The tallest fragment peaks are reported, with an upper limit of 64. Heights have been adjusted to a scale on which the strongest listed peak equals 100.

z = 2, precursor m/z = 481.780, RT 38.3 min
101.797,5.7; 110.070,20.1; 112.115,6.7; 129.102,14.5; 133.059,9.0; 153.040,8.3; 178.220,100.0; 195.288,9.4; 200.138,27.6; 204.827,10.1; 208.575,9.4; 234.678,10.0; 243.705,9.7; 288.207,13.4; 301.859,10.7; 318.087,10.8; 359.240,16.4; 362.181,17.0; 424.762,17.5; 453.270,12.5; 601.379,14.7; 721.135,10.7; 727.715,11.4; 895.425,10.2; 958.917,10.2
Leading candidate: [Gln->pyro-Glu]-QLHK[GG]ALR
Conf.: near certain
Modifications: cyclisation to pyroglutamate on the N-terminus and a diglycine remnant of ubiquitin on K4
Chemical formula: C42H71N15O11
From protein: DNA primase large subunit (PRIM2, P49643)
Precursor neutral mass: 961.545 Da
Stretches of unproven order: Q1-H3, L6-R7
Ion assignments: 110.070 is imm. H, 288.207 is y2, 359.240 is y3, 362.181 is b3, 601.379 is y4

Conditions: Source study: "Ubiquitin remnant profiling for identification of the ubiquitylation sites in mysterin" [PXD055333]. organism=Homo sapiens. The sample: strain: HEK293T; material: cells; genotype: mysterin RZ finger mutant (H4509A) overexpression; extract: K-ε-GG ubiquitin remnant peptide enrichment. The digesting enzyme was trypsin. Acquisition: HCD on Orbitrap Fusion Lumos.